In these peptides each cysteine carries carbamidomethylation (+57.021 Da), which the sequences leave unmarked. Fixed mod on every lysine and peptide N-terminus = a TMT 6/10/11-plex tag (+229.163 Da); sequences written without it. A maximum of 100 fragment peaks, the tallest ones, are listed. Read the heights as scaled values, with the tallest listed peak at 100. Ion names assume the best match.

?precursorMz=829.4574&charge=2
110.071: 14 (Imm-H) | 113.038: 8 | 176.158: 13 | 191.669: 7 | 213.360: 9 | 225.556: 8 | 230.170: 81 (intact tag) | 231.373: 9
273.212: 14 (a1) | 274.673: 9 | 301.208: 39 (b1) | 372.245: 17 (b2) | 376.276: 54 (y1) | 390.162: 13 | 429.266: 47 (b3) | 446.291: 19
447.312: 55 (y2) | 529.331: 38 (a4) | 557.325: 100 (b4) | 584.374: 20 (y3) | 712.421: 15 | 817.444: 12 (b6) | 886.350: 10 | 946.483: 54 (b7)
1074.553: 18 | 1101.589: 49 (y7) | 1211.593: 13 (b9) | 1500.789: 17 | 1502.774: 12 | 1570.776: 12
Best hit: AAGQPYEQHAK
Posterior probability: 99%
Molecular formula: C68[13C]8H118N18[15N]2O21; Precursor mass error: +0.8 ppm; Source protein: Cyclin-G-associated kinase (GAK, O14976); Residues: 1279-1289; Observed mass: 1656.900 Da; Residues whose order the peaks leave open: P5-Y6

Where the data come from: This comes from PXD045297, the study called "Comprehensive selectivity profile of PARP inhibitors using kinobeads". Sample species: Homo sapiens. Lysate mix (HEK293, K-562, placenta, HepG2) incubated with kinobeads and inhibitor dose series (30 uM start, 5-fold dilution); TMT labelled, no offline fractionation, Orbitrap LC-MS/MS. The sample: material: lysate mix of HEK293, K-562, HepG2 cells and placenta; method: kinobeads pull-down, TMT labelled. The digestion used trypsin.